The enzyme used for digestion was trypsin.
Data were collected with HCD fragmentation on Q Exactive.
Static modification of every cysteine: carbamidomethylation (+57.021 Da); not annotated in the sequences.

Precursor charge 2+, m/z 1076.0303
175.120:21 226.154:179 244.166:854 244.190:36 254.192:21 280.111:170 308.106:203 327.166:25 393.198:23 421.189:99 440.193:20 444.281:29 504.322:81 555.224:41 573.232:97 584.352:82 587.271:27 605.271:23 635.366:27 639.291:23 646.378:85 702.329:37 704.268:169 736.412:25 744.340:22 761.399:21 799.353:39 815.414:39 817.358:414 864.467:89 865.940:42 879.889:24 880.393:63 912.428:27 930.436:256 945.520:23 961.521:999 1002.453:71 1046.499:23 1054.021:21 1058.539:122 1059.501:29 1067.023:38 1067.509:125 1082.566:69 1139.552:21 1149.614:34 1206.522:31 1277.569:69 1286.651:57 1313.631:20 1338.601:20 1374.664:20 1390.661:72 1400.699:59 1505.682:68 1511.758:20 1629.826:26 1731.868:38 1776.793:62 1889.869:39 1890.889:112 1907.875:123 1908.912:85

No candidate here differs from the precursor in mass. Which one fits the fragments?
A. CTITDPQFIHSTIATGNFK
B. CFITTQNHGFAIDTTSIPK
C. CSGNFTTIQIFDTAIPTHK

It is B, CFITTQNHGFAIDTTSIPK.

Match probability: 99%
What each peak is:
* 226.154 = y2-18
* 244.166 = y2
* 280.111 = a2
* 308.106 = b2
* 393.198 = a3
* 421.189 = b3
* 444.281 = y4
* 605.271 = b5-18
* 639.291 = b11(2+)
* 646.378 = y6
* 744.340 = b13-18(2+)
* 761.399 = y7
* 815.414 = y15(2+)
* 865.940 = y16(2+)
* 945.520 = y9
* 1002.453 = b8
* 1067.023 = parent-18(2+)
* 1067.509 = parent-17(2+)
* 1149.614 = y11
* 1206.522 = b10
* 1277.569 = b11
* 1286.651 = y12
* 1390.661 = b12
* 1400.699 = y13
* 1505.682 = b13
* 1511.758 = y14-17
* 1629.826 = y15
* 1776.793 = b16-18
* 1889.869 = b17-18
* 1890.889 = b17-17
* 1907.875 = b17